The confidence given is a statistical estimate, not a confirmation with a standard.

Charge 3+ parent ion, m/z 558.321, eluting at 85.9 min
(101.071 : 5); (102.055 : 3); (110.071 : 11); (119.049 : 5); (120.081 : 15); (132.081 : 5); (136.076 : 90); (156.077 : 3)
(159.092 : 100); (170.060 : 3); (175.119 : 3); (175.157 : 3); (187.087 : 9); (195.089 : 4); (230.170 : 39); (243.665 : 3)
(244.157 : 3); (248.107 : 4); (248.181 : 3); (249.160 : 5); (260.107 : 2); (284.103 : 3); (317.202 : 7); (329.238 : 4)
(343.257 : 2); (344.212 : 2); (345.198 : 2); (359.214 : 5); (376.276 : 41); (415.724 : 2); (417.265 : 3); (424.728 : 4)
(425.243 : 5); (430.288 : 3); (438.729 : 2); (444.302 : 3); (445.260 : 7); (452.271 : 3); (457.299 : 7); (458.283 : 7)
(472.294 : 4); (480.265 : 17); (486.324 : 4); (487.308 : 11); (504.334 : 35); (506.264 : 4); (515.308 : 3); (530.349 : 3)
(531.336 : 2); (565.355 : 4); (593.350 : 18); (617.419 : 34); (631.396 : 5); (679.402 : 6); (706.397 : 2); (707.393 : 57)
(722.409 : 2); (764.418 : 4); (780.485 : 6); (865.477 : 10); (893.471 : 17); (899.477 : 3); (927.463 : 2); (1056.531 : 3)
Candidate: (tmt)-SYLNWYLQK(tmt)
Estimated probability: 99%
Modified residues: a TMT 6/10/11-plex tag on the N-terminus and a TMT 6/10/11-plex tag on K9
Formula: C75[13C]8H123N15[15N]2O19
Bonds covered: 8 of 8
Measured neutral mass: 1671.941 Da
Residues the ladder does not order: none
Marked peaks:
| m/z | ion |
|---|---|
| 159.09 | immonium W |
| 136.08 | immonium Y |
| 707.39 | b4 |
| 376.28 | y1 |
| 230.17 | cleaved tag |
| 504.33 | y2 |
| 617.42 | y3 |
| 593.35 | b3 |
| 480.27 | b2 |
| 893.47 | b5 |
| 487.31 | y2-NH3 |
| 865.48 | a5 |
| 317.20 | b1 |
| 679.40 | a4 |
| 780.49 | y4 |
| 101.07 | immonium Q |
| 565.36 | a3 |
| 486.32 | y2-H2O |
| 452.27 | a2 |
| 1056.53 | b6 |
| 244.16 | y2-NH3++ |

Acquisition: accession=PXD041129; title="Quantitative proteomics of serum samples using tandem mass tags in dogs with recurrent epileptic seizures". Taxon: Canis lupus. Conditions of this sample: material: serum. Digestion protease: trypsin. Acquisition instrument: Q Exactive.